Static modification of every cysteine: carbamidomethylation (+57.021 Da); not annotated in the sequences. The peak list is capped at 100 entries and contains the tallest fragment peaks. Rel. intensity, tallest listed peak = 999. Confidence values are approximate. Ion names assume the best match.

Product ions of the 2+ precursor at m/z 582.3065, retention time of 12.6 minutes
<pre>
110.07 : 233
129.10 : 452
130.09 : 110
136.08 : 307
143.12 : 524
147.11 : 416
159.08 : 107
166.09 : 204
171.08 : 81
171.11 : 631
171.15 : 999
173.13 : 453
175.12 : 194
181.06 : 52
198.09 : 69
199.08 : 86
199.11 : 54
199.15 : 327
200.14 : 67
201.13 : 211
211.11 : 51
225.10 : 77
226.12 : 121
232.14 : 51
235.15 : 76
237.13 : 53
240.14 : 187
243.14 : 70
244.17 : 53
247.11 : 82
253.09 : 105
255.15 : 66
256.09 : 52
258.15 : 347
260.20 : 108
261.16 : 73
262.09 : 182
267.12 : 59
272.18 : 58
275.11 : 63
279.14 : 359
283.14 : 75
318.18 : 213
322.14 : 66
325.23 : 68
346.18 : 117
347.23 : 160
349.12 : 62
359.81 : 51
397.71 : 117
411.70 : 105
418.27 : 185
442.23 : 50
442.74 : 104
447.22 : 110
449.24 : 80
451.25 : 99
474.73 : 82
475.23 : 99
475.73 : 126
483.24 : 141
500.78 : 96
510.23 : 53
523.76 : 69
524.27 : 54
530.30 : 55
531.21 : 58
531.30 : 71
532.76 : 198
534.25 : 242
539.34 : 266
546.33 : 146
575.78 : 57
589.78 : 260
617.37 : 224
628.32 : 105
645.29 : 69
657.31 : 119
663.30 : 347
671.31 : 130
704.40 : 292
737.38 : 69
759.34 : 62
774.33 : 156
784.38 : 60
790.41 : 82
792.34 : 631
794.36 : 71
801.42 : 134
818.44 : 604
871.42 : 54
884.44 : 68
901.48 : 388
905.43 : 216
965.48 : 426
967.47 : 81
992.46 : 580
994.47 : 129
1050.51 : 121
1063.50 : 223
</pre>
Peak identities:
- y1, 147.11
- y2, 260.20
- y3, 347.23
- y4, 418.27
- y5, 546.33
- y6, 617.37
- y7, 704.40
- y8, 818.44
- y9, 965.48
- y9++, 483.24
- b2, 199.15
- b3, 346.18
- y1-H2O, 129.10
- y1-NH3, 130.09
- y8-NH3, 801.42
- y9-CH4SO, 901.48
- y9-CH4SO++, 451.25
- y9-NH3++, 474.73
- a2, 171.15
- internal M[Oxidation]NS, 349.12
Peptide: VVM[Oxidation]NSAQASIK
Confidence: high, 99%
Lower-ranked matches: none found
Mods: oxidation on M3; Molecular formula: C48H86N14O17S; Theoretical neutral mass: 1162.6016 Da; Mass error: -2.7 ppm; From protein: Endosome-associated-trafficking regulator 1 (ENTR1, Q96C92); Residues: 393-403; Organism: Homo sapiens

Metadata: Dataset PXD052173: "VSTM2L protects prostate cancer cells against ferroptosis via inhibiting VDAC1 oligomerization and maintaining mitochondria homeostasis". The sample originates from Homo sapiens. Sample conditions: strain: LNCaP; material: cells; health: prostate cancer; genotype: overexpression of 3xFlag-VSTM2L; treatment: anti-Flag pull-down of VSTM2L; extract: anti-Flag immunoprecipitate, gel bands. Digestion of the proteins employed trypsin. Instrument used: Q Exactive HF. Fragmentation used: HCD.